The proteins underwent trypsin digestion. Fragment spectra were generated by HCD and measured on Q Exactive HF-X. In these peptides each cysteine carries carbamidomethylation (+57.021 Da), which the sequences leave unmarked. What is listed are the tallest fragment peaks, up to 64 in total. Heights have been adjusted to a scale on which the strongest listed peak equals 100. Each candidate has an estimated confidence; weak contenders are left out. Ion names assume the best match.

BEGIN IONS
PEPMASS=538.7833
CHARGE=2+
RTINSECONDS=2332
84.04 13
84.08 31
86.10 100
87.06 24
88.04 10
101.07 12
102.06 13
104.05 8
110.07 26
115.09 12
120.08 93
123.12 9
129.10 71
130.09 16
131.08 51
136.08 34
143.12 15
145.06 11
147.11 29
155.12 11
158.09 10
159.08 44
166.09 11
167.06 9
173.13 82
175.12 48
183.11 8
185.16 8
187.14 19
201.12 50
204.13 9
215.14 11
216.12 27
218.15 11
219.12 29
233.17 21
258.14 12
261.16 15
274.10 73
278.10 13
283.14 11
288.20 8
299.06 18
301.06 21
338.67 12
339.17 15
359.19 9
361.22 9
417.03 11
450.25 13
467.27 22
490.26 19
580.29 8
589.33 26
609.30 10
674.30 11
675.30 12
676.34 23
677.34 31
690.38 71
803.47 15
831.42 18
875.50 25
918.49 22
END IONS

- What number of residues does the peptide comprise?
  It has 10 residues.

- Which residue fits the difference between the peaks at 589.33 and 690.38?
  It works out to 101.05, which fits threonine (T) (residue mass 101.05).

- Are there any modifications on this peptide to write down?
  No, nothing to report.

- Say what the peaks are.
  y1 175.12, y3 361.22, y4 490.26, y5 589.33, y6 690.38, y7 803.47, y8 918.49, b2 159.08, b3 274.10, y1-NH3 158.09, a2 131.08, imm. E-H2O 84.04, imm. L/I 86.10, imm. D 88.04, imm. E 102.06

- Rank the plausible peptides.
    SADITVESVR (prob. 99%)

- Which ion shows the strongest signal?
  m/z 86.10 is imm. L/I: the immonium ion of leucine or isoleucine.

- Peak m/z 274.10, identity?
  What appears at m/z 274.10 is b3, namely the first 3 residues (SAD), charge 1+.

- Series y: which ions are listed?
  y1, y3, y4, y5, y6, y7 and y8.